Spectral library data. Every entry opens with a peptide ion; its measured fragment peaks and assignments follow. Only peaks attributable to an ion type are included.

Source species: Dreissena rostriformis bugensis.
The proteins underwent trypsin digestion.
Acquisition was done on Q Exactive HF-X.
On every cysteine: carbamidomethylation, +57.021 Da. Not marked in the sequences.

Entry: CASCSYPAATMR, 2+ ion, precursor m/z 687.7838
m/z=646.334 | I=100.0 | label=y6+
m/z=204.080 | I=59.4 | label=a2+
m/z=1143.493 | I=57.9 | label=y10+
m/z=896.429 | I=38.9 | label=y8+
m/z=232.075 | I=37.2 | label=b2+
m/z=319.108 | I=25.6 | label=b3+
m/z=809.399 | I=25.2 | label=y7+
m/z=175.119 | I=25.0 | label=y1+
m/z=1056.457 | I=24.6 | label=y9+
m/z=133.043 | I=20.1 | label=a1+
m/z=141.066 | I=13.5 | label=internal AS-H2O
m/z=629.312 | I=9.7 | label=y6-NH3+
m/z=301.096 | I=9.5 | label=b3-H2O+
m/z=248.069 | I=8.9 | label=internal SC
m/z=136.076 | I=8.7 | label=immonium Y
m/z=478.244 | I=6.9 | label=y4+
m/z=407.208 | I=6.8 | label=y3+
m/z=549.281 | I=5.3 | label=y5+
m/z=306.159 | I=4.8 | label=y2+
m/z=341.184 | I=4.6 | label=internal PAAT
m/z=159.076 | I=3.5 | label=internal AS
m/z=878.422 | I=3.2 | label=y8-H2O+
Confidence in the match: secure, 99%

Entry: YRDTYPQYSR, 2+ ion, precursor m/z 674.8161
m/z=136.076 | I=100.0 | label=immonium Y
m/z=175.119 | I=69.1 | label=y1+
m/z=650.326 | I=51.5 | label=y5+
m/z=1029.463 | I=48.5 | label=y8+
m/z=666.313 | I=39.1 | label=precursor-NH3++
m/z=303.144 | I=31.6 | label=b2-NH3+
m/z=699.303 | I=30.1 | label=b5+
m/z=665.814 | I=28.4 | label=precursor-H2O++
m/z=914.436 | I=26.9 | label=y7+
m/z=813.381 | I=21.3 | label=y6+
m/z=633.288 | I=20.8 | label=y5-NH3+
m/z=924.415 | I=20.3 | label=b7+
m/z=320.170 | I=19.2 | label=b2+
m/z=435.197 | I=15.6 | label=b3+
m/z=101.071 | I=15.2 | label=immonium Q
m/z=593.283 | I=11.9 | label=y9++
m/z=584.763 | I=11.7 | label=y9-NH3++
m/z=1087.485 | I=11.3 | label=b8+
Confidence in the match: secure, 99%

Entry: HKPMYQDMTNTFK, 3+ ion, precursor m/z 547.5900
m/z=129.102 | I=100.0 | label=y1-H2O+
m/z=110.072 | I=94.3 | label=immonium H
m/z=136.076 | I=89.1 | label=immonium Y
m/z=120.081 | I=52.7 | label=immonium F
m/z=147.113 | I=50.2 | label=y1+
m/z=856.386 | I=25.6 | label=y7+
m/z=294.182 | I=24.0 | label=y2+
m/z=101.071 | I=23.1 | label=immonium Q
m/z=130.087 | I=21.9 | label=y1-NH3+
m/z=610.318 | I=21.3 | label=y5+
m/z=741.359 | I=19.5 | label=y6+
m/z=266.162 | I=18.5 | label=b2+
m/z=967.417 | I=15.3 | label=y8-NH3+
m/z=104.053 | I=14.4 | label=immonium M
m/z=450.710 | I=12.3 | label=b7++
m/z=395.227 | I=10.6 | label=y3+
Confidence in the match: secure, 99%

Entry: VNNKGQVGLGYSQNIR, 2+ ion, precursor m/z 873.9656
m/z=1007.526 | I=100.0 | label=y9+
m/z=1291.673 | I=89.9 | label=y12+
m/z=837.420 | I=52.5 | label=y7+
m/z=1106.591 | I=46.9 | label=y10+
m/z=214.119 | I=26.8 | label=b2+
m/z=1234.658 | I=23.3 | label=y11+
m/z=243.146 | I=22.7 | label=internal NK
m/z=865.460 | I=20.1 | label=precursor-NH3++
m/z=710.389 | I=19.0 | label=y13++
m/z=175.118 | I=18.5 | label=y1+
m/z=641.337 | I=16.0 | label=b6+
m/z=617.338 | I=13.9 | label=y5+
m/z=950.506 | I=12.7 | label=y8+
m/z=328.161 | I=12.1 | label=b3+
m/z=767.409 | I=12.1 | label=y14++
m/z=530.304 | I=11.3 | label=y4+
m/z=740.401 | I=10.3 | label=b7+
m/z=513.276 | I=10.1 | label=b5+
m/z=780.400 | I=9.8 | label=y6+
m/z=496.256 | I=9.2 | label=b5-NH3+
m/z=824.424 | I=8.3 | label=y15++
m/z=1419.751 | I=8.2 | label=y13+
m/z=1217.628 | I=7.6 | label=b12+
m/z=456.255 | I=7.6 | label=b4+
m/z=495.269 | I=7.4 | label=b5-H2O+
m/z=624.309 | I=7.0 | label=b6-NH3+
m/z=357.185 | I=6.1 | label=internal NNK
m/z=712.411 | I=6.1 | label=a7+
m/z=402.246 | I=6.0 | label=y3+
m/z=229.092 | I=6.0 | label=internal NN
m/z=723.379 | I=5.9 | label=b7-NH3+
m/z=413.250 | I=5.8 | label=internal KGQV
m/z=1274.650 | I=5.8 | label=y12-NH3+
m/z=990.495 | I=4.4 | label=y9-NH3+
m/z=439.229 | I=4.3 | label=b4-NH3+
m/z=311.134 | I=4.0 | label=b3-NH3+
m/z=428.224 | I=3.8 | label=internal NKGQ
m/z=1273.650 | I=3.6 | label=y12-H2O+
Confidence in the match: secure, 99%